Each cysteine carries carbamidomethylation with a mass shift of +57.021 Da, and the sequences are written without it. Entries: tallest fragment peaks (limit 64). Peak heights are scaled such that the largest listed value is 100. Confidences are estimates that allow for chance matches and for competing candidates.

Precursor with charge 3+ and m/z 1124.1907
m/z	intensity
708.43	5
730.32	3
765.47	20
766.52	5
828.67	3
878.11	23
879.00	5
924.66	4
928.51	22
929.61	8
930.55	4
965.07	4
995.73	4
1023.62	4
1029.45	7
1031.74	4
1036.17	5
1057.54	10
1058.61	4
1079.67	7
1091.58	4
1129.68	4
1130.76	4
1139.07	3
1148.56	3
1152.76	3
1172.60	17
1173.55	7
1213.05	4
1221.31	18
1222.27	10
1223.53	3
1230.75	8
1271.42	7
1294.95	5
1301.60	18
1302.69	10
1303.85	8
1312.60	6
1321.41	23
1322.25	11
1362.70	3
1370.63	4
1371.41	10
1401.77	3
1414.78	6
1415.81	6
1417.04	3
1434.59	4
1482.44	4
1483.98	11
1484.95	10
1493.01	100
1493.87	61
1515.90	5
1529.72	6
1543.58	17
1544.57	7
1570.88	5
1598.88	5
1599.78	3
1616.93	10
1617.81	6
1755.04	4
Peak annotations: y6 708.43, y7 765.47, y7 isotope 766.52, y15^2+ 878.11, y8 928.51, y8 isotope 929.61, y9 1057.54, y9 isotope 1058.61, y10 1172.60, y10 isotope 1173.55, y20^2+ 1221.31, y11 1301.60, y11 isotope 1302.69, y22^2+ 1321.41, y23^2+ 1370.63, y12 1414.78, y12 isotope 1415.81, y25-18^2+ 1483.98, y25^2+ 1493.01, b13 1515.90, y13 1529.72, y26^2+ 1543.58, b14 1616.93, b14 isotope 1617.81
Sequence: N[Deamidated]GITPFVTVFHWDTPQDLEDEYGGFLSER (confidence 95%)
PTMs: deamidation on N1; Calculated mass: 3369.5466 Da; Backbone bonds with an ion: 15 of 28; Observed mass: 3369.550 Da

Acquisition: Material from Arabidopsis thaliana was analysed. Proteins were proteolysed with trypsin. Recorded on LTQ Orbitrap Velos. The fragment scans are low resolution (about ±0.5 m/z).